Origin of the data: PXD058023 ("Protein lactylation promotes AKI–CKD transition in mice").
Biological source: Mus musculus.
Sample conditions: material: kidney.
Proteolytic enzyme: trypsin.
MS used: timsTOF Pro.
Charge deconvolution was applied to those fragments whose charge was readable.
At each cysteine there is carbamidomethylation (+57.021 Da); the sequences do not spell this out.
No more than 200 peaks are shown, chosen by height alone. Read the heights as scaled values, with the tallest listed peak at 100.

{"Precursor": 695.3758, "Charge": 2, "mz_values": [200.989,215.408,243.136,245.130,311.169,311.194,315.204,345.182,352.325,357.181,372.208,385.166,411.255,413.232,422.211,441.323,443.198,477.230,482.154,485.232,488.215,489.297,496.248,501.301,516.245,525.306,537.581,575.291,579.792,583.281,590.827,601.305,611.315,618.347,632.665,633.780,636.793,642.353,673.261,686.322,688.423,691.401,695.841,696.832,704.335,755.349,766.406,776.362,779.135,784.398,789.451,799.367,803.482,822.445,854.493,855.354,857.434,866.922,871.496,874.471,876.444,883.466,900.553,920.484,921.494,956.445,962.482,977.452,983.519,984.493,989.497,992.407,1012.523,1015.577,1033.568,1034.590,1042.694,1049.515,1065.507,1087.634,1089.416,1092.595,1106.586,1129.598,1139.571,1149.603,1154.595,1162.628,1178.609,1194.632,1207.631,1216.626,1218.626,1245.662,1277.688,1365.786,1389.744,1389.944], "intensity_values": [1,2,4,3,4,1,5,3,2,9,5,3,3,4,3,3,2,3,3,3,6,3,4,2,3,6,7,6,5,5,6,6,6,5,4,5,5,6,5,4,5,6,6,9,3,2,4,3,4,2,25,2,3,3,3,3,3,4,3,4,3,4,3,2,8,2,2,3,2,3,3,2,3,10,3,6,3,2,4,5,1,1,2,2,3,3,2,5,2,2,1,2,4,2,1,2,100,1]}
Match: INELMPK[+86.0368]YAPK [40%]
Peaks accounted for:
y3 315.204
y6 789.451
y7 920.484
y8 1033.568
y9 1162.628
b3 357.181
b5 601.305
b5-H2O 583.281
precursor 1389.744